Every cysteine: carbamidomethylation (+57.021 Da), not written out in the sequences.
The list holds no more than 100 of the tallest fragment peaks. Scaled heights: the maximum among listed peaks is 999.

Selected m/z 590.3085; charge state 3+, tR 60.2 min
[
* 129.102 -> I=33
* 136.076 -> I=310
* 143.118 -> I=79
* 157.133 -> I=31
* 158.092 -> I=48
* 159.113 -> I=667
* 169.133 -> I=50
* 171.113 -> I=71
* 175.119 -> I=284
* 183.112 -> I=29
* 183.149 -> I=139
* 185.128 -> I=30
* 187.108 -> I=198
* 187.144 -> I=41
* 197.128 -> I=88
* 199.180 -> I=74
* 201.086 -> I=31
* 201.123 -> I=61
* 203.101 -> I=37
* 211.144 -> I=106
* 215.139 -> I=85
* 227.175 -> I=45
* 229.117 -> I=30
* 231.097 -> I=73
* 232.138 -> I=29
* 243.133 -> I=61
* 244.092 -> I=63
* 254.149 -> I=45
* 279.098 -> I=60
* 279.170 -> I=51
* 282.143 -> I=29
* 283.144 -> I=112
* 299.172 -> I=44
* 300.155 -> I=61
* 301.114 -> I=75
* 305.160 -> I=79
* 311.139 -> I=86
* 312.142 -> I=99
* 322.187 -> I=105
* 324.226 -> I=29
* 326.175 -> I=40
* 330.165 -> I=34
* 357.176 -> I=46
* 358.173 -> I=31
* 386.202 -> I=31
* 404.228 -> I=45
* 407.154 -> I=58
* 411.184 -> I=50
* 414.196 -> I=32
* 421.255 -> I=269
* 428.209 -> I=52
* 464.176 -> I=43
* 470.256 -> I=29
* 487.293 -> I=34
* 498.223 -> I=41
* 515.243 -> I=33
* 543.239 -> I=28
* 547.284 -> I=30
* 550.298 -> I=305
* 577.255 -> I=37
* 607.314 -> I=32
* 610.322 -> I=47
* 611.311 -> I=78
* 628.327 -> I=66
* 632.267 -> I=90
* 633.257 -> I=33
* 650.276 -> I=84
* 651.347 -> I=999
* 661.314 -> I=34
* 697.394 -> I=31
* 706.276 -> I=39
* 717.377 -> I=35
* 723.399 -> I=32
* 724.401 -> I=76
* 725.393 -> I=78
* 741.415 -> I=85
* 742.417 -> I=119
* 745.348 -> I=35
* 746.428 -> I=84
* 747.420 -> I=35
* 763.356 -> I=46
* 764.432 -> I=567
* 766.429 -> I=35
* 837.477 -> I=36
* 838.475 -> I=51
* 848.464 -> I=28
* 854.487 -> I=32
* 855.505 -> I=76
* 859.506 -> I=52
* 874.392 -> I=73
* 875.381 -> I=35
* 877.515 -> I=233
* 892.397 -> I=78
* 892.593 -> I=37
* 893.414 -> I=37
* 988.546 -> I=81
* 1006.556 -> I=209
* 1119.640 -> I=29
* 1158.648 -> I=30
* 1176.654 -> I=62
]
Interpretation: SVYDQGLEILTEVFR
Estimated probability: 99%
Elemental formula: C80H125N19O26; Intensity explained: 72%; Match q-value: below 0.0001; Species: Frankia alni; Order taken from the database: S1-V2, Y3-Q5
Annotation: y5 (651.347), a2 (159.113), y6 (764.432), Imm-Y (136.076), y4 (550.298), y1 (175.119), y3 (421.255), y7 (877.515), y8 (1006.556), b2 (187.108), y2 (322.187), b6-H2O (632.267), internal LT-H2O (197.128), internal LT (215.139), b6 (650.276), y6-H2O (746.428), y8-H2O (988.546), y2-NH3 (305.160), internal GL-CO (143.118), b8 (892.397), internal DQG (301.114), internal IL-CO (199.180), b8-H2O (874.392), internal TE (231.097), internal GL (171.113), internal DQ (244.092), y10 (1176.654), internal LE (243.133), internal GLE (300.155), internal EV-CO (201.123), internal YD (279.098), internal YDQ (407.154), y7-H2O (859.506), y1-NH3 (158.092), b7 (763.356), internal IL (227.175), y3-NH3 (404.228), internal QGL (299.172), internal YDQG (464.176), internal LT-CO (187.144), y5²⁺ (326.175), internal TE-CO (203.101), b7-H2O (745.348), b8-NH3 (875.381), internal TEV (330.165), b6-NH3 (633.257), internal DQGL (414.196), internal EV (229.117), y10-H2O (1158.648), internal GLE-H2O (282.143), y9 (1119.640)

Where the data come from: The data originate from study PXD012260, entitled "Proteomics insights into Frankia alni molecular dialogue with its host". The sample under study is from Frankia alni ACN14a. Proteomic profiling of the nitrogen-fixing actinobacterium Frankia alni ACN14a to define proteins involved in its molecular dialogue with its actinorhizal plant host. Sample details: strain: ACN14a. Protein cleavage by trypsin. MS used: Q Exactive.